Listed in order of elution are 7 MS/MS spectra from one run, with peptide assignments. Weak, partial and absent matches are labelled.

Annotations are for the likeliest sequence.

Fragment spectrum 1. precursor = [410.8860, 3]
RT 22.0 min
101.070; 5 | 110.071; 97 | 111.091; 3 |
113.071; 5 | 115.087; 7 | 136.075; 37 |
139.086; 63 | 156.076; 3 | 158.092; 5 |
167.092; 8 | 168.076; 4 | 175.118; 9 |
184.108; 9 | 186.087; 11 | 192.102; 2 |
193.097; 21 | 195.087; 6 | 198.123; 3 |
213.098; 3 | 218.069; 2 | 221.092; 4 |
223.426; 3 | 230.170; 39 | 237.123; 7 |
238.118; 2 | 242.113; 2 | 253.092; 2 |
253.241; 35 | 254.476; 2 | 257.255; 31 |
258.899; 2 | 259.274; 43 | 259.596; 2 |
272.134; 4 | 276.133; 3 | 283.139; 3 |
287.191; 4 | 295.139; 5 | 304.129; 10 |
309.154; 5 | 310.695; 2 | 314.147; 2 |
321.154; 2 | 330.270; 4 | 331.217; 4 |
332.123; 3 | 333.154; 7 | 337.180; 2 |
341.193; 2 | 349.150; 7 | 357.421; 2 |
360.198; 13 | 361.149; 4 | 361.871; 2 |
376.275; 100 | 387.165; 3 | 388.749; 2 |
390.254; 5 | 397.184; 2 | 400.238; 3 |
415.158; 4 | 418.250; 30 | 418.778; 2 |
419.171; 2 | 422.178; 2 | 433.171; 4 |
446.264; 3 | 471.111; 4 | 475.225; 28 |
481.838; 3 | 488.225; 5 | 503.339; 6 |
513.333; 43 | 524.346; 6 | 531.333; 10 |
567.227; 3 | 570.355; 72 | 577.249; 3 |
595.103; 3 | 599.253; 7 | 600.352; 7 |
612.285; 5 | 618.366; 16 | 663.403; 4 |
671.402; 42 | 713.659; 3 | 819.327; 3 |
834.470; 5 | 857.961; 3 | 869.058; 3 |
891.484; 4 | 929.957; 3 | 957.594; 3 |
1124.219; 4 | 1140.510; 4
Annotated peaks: 175.12 (y1 +R), 360.20 (y3 +AN), 475.23 (y4 +D), 238.12 (y4(2+)), 612.29 (y5 +H), 331.22 (b1 +[TMT6plex]-T), 418.25 (b2 +S), 531.33 (b3 +L), 618.37 (b4 +S), 158.09 (y1-NH3), 272.13 (y2-NH3), 400.24 (b2-H2O), 600.35 (b4-H2O), 390.25 (a2), 503.34 (a3), 110.07 (immonium H), 230.17 (tag ion)
Rank 1: [TMT6plex]-TSLSHDANR isolated at M+1 (99%)
Molecular formula: C47[13C]4H85N16[15N]O18
Share of listed intensity explained: 27%
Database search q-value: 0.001
Taxon: Mytilus galloprovincialis
Observed mass: 1229.636 Da (M+1 peak)
Order not shown by the fragments: A7-N8

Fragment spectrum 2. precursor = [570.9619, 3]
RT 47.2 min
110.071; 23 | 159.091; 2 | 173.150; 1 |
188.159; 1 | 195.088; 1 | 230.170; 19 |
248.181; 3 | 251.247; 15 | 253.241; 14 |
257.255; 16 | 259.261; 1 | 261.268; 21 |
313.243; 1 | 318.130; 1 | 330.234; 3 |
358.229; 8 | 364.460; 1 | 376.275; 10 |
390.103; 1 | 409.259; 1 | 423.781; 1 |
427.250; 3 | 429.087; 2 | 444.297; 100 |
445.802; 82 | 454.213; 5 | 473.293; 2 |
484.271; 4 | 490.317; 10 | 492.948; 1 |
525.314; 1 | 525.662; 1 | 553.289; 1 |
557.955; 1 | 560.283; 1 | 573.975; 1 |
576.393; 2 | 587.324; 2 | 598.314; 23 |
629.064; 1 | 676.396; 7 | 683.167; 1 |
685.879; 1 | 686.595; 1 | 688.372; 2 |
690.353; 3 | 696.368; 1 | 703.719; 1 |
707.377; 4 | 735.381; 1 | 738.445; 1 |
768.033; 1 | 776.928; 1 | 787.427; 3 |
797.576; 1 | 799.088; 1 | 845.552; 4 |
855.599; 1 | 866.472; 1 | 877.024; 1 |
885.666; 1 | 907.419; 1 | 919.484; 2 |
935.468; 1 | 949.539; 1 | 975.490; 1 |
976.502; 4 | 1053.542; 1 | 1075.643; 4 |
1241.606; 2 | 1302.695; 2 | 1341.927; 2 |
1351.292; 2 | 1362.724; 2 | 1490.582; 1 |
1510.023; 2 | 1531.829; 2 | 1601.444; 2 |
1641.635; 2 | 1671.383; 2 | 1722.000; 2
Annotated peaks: 376.28 (y1 +K[TMT6plex]), 490.32 (y2 +N), 676.40 (y3 +W), 919.48 (y5 +DQ), 976.50 (y6 +G), 358.23 (b1 +[TMT6plex]-Q), 427.25 (b2 +S[Dehydrated]), 484.27 (b3 +G), 598.31 (b4 +N), 907.42 (b7 +HGD), 454.21 (b7(2+)), 473.29 (y2-NH3), 787.43 (y4-NH3), 330.23 (a1), 110.07 (immonium H), 159.09 (immonium W), 230.17 (tag ion)
Rank 1: [TMT6plex]-QS[Dehydrated]GNHGDQWNK[TMT6plex] (90%)
Molecular formula: C68[13C]8H113N21[15N]2O22
Share of listed intensity explained: 28%
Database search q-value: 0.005
Taxon: Mytilus galloprovincialis
Observed mass: 1709.864 Da
Order not shown by the fragments: none

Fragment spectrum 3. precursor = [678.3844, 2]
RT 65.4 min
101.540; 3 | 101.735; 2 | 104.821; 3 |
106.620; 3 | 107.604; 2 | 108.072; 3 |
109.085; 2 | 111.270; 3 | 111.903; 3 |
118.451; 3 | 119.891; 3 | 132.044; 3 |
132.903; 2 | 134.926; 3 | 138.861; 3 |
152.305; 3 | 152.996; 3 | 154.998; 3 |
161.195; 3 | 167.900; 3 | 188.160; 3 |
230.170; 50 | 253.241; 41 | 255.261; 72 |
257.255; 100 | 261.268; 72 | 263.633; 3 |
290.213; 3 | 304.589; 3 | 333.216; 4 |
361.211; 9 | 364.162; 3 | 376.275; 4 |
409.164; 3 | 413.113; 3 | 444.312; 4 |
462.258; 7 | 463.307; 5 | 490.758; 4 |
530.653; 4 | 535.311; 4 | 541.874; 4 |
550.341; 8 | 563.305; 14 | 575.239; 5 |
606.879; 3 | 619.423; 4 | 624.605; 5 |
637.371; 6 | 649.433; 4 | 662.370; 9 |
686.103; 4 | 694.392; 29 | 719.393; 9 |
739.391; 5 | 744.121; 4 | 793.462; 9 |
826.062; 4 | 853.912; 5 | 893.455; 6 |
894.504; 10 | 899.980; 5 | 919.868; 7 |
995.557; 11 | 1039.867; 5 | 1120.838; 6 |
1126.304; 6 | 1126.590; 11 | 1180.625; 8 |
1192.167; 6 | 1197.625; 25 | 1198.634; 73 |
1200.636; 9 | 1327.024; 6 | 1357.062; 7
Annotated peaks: 376.28 (y1 +K[TMT6plex]), 463.31 (y2 +S), 550.34 (y3 +S), 637.37 (y4 +S), 694.39 (y5 +G), 793.46 (y6 +V), 894.50 (y7 +T), 995.56 (y8 +T), 361.21 (b1 +[TMT6plex]-M), 462.26 (b2 +T), 563.31 (b3 +T), 662.37 (b4 +V), 719.39 (b5 +G), 893.46 (b7 +SS), 333.22 (a1), 535.31 (a3), 230.17 (tag ion)
Rank 1: [TMT6plex]-MTTVGSSSK[TMT6plex] (75%)
Observed mass: 1354.754 Da

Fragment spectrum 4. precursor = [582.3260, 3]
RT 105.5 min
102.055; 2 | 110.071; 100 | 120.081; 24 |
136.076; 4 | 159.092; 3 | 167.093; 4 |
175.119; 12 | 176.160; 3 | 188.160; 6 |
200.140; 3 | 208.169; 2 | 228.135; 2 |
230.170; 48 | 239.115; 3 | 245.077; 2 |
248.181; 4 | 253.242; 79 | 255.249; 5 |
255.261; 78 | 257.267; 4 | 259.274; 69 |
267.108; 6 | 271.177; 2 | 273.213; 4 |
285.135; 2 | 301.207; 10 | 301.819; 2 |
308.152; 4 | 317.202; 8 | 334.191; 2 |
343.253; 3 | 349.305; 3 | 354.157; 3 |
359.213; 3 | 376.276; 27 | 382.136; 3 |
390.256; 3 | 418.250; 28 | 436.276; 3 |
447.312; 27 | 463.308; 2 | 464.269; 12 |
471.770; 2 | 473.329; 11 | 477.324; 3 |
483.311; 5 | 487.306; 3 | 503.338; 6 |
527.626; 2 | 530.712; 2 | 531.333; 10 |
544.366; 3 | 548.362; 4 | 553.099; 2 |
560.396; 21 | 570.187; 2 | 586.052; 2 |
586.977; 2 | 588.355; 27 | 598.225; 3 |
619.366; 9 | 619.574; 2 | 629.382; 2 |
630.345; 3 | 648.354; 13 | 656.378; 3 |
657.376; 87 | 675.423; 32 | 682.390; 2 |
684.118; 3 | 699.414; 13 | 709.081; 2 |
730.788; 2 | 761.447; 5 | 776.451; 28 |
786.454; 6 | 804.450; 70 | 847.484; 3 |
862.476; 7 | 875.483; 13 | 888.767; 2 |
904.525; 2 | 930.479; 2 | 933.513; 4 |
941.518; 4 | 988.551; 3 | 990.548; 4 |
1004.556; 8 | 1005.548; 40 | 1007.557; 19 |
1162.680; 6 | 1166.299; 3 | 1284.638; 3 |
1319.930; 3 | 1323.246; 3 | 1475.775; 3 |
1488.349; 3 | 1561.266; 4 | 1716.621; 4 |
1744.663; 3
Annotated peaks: 376.28 (y1 +K[TMT6plex]), 447.31 (y2 +A), 560.40 (y3 +L), 675.42 (y4 +D), 317.20 (b1 +[TMT6plex]-S), 418.25 (b2 +T), 531.33 (b3 +I), 588.36 (b4 +G), 657.38 (b5 +S[Dehydrated]), 804.45 (b6 +F), 786.45 (y5-H2O), 390.26 (a2), 503.34 (a3), 629.38 (a5), 776.45 (a6), 239.12 (internal-HE-CO), 245.08 (internal-ED), 267.11 (internal-HE), 285.14 (internal-FH), 354.16 (internal-S[Dehydrated]FH), 382.14 (internal-HED), 102.06 (immonium E), 110.07 (immonium H), 120.08 (immonium F), 230.17 (tag ion)
Rank 1: [TMT6plex]-STIGS[Dehydrated]FHEDLAK[TMT6plex] (90%)
Molecular formula: C73[13C]8H127N17[15N]2O23
Share of listed intensity explained: 50%
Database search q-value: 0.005
Taxon: Mytilus galloprovincialis
Observed mass: 1743.956 Da
Order not shown by the fragments: H7-E8

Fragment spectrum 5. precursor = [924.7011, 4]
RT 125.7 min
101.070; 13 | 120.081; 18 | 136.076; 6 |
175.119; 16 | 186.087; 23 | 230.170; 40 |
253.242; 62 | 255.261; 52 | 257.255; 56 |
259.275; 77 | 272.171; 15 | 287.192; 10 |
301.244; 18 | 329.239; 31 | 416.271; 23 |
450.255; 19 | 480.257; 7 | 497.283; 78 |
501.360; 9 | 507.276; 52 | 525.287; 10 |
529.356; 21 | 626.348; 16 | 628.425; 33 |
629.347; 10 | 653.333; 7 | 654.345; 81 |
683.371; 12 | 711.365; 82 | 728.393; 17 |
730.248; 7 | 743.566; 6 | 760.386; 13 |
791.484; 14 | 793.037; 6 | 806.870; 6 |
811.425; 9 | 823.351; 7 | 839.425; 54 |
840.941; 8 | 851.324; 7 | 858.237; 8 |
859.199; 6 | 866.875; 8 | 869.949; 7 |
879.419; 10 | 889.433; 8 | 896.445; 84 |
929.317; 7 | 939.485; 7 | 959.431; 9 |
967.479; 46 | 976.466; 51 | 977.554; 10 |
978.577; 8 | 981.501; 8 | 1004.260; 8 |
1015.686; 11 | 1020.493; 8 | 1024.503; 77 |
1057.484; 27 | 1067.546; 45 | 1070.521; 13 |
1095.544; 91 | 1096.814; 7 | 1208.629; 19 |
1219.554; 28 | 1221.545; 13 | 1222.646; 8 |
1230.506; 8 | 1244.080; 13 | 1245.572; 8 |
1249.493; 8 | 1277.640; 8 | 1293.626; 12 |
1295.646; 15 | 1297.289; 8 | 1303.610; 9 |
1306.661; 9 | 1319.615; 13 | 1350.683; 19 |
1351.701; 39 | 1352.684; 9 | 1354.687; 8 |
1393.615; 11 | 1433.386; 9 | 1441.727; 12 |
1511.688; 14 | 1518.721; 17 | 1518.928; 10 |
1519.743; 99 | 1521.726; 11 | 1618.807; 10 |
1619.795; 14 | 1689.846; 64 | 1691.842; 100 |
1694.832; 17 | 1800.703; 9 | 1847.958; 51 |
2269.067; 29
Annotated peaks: 175.12 (y1 +R), 272.17 (y2 +P), 629.35 (y5 +SNR), 760.39 (y6 +M), 889.43 (y7 +E), 976.47 (y8 +S), 1070.52 (y17(2+)), 2269.07 (y18 +E), 1244.08 (y20(2+) +SM), 287.19 (b1 +[TMT6plex]-G), 450.26 (b2 +Y), 507.28 (b3 +G), 654.35 (b4 +F), 711.37 (b5 +G), 839.43 (b6 +Q), 896.45 (b7 +G), 967.48 (b8 +A), 1024.50 (b9 +G), 1095.54 (b10 +A), 1208.63 (b11 +L), 1295.65 (b12 +S), 525.29 (y4-NH3), 959.43 (y8-NH3), 879.42 (b7-NH3), 1277.64 (b12-H2O), 626.35 (a4), 683.37 (a5), 811.43 (a6), 939.49 (a8), 1067.55 (a10), 186.09 (internal-GAG), 101.07 (immonium Q), 120.08 (immonium F), 136.08 (immonium Y), 230.17 (tag ion)
Rank 1: [TMT6plex]-GYGFGQGAGALSMETGSQFGNK[TMT6plex]DSEMSNRPR isolated at M+1 (99%)
Molecular formula: C150[13C]8H246N44[15N]2O52S2
Share of listed intensity explained: 44%
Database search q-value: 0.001
Taxon: Mytilus galloprovincialis
Observed mass: 3694.775 Da (M+1 peak)
Order not shown by the fragments: T15-D23, S27-R29

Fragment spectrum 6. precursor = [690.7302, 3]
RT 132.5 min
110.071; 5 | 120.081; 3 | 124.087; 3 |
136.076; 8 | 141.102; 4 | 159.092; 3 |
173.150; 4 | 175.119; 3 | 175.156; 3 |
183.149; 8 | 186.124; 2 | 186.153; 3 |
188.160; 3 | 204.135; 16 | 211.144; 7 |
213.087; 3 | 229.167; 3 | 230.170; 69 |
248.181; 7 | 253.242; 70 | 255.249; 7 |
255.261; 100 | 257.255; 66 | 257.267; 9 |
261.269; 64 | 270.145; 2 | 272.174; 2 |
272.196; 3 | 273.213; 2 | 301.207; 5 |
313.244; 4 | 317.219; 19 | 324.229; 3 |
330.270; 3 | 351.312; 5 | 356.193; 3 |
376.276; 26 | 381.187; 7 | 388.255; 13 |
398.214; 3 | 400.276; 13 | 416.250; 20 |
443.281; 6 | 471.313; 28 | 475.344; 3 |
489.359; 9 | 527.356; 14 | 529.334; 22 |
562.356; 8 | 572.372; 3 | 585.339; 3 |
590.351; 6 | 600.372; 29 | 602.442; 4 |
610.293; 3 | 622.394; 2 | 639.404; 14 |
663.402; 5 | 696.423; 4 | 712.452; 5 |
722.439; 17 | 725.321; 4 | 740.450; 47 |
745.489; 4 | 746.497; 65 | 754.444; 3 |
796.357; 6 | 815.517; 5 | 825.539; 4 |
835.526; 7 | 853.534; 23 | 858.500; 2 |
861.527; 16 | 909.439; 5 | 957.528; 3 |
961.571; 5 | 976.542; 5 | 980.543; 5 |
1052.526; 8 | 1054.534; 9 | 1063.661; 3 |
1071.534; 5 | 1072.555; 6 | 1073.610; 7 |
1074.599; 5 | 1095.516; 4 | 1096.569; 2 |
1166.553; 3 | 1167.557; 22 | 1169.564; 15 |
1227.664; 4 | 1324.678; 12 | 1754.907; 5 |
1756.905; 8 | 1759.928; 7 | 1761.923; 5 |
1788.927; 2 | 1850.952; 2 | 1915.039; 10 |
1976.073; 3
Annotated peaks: 376.28 (y1 +K[TMT6plex]), 489.36 (y2 +I), 602.44 (y3 +L), 746.50 (y5 +GS), 861.53 (y6 +N[Deamidated]), 976.54 (y7 +D), 1073.61 (y8 +P), 416.25 (b1 +[TMT6plex]-W), 529.33 (b2 +L), 600.37 (b3 +A), 754.44 (b5 +PG), 1324.68 (b10), 980.54 (b7-NH3), 388.26 (a1), 572.37 (a3), 398.21 (internal-PGSR), 610.29 (internal-PGSRPD), 159.09 (immonium W), 230.17 (tag ion)
Rank 1: [TMT6plex]-WLAPGSRPDN[Deamidated]GSLIK[TMT6plex] (99%)
Molecular formula: C88[13C]8H154N22[15N]2O26
Share of listed intensity explained: 28%
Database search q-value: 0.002
Taxon: Mytilus galloprovincialis
Observed mass: 2069.169 Da
Order not shown by the fragments: P4-G5, S6-R7, G11-S12

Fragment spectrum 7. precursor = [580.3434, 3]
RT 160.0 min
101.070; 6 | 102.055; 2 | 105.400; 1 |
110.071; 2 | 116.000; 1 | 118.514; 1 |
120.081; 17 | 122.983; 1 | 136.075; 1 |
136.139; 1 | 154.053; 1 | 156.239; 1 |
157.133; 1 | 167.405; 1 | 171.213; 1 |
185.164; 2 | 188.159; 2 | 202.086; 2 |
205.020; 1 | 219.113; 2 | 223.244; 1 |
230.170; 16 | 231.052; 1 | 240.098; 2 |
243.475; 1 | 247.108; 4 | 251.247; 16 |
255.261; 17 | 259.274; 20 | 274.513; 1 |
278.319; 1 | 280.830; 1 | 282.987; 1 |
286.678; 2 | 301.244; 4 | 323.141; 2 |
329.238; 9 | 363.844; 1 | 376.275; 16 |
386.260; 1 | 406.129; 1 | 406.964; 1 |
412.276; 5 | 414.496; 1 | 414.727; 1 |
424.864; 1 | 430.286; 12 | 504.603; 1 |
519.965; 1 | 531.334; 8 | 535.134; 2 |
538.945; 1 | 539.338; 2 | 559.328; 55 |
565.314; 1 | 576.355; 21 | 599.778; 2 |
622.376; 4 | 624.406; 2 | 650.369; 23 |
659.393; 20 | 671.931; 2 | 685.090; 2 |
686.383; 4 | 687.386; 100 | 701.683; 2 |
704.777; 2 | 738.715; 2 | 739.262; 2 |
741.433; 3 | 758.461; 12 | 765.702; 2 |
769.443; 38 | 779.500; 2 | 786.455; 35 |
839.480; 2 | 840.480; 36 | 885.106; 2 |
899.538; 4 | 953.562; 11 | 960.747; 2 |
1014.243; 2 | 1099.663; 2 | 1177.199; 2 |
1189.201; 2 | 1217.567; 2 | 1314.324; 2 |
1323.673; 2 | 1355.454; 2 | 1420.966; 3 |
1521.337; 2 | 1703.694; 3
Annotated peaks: 376.28 (y1 +K[TMT6plex]), 539.34 (y2 +Y), 622.38 (y3 +T[Dehydrated]), 769.44 (y4 +F), 840.48 (y5 +A), 953.56 (y6 +L), 329.24 (b1 +[TMT6plex]-V), 430.29 (b2 +T), 559.33 (b3 +E), 687.39 (b4 +Q), 786.46 (b5 +V), 899.54 (b6 +L), 412.28 (b2-H2O), 301.24 (a1), 531.33 (a3), 659.39 (a4), 758.46 (a5), 219.11 (internal-AF), 247.11 (internal-T[Dehydrated]Y), 101.07 (immonium Q), 102.06 (immonium E), 120.08 (immonium F), 136.08 (immonium Y), 230.17 (tag ion)
Rank 1: [TMT6plex]-VTEQVLAFT[Dehydrated]YK[TMT6plex] (90%)
Molecular formula: C77[13C]8H133N15[15N]2O21
Share of listed intensity explained: 68%
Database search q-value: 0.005
Observed mass: 1738.008 Da
Order not shown by the fragments: none

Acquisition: Sample: Mytilus galloprovincialis. Sample conditions: run type: fraction series; material: gills; mixed conditions: control, solvent control (acetone) and TDCPP 10 µg/L at 7 and 28 days; extract: high pH reversed-phase peptide fraction; fraction: fraction 6. The sample was digested using trypsin. Tandem mass spectra were obtained on LTQ Orbitrap Elite.